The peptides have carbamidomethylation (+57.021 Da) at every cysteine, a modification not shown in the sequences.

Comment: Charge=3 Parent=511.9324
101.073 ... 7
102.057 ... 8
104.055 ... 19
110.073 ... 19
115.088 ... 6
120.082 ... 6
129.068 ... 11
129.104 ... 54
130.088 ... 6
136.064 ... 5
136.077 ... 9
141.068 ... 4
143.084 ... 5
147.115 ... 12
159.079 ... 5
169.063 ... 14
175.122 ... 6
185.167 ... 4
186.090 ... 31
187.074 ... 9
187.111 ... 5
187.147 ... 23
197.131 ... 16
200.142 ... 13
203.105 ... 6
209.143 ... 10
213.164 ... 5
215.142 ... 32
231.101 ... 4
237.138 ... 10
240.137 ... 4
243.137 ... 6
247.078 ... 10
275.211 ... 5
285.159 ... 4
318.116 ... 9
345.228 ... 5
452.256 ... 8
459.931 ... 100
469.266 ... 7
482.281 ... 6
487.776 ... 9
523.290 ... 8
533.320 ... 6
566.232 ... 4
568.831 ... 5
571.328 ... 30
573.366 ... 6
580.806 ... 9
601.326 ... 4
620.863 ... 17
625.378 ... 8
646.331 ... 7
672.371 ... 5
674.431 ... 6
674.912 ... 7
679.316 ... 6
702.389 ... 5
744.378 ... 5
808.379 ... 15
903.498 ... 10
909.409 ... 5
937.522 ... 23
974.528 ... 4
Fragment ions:
- 147.12: y(1)+
- 275.21: y(2)+
- 573.37: y(6)+
- 674.43: y(7)+
- 903.50: y(9)+
- 452.26: y(9)++
- 974.53: y(10)+
- 487.78: y(10)++
- 523.29: y(11)++
- 580.81: y(12)++
- 646.33: y(13)++
- 243.14: b(2)+
- 129.10: y(1)-H2O+
- 130.09: y(1)-NH3+
- 102.06: a(1)+
- 215.14: a(2)+
- 318.12: internal MDA
- 104.06: immonium M
Sequence: EIMDAAN(deam)NTGAAVKK
Reliability: 55%
Also possible: EIMDAANN(deam)TGAAVKK [45%]
These differ only in where the modification sits.

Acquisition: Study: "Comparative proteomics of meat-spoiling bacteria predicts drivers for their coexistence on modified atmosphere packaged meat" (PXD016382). Conditions of this sample: material: bacterial cells; medium: meat simulation medium; time: exponential growth phase. Digestion protease: trypsin. How were the spectra acquired? On Q Exactive HF-X, using HCD.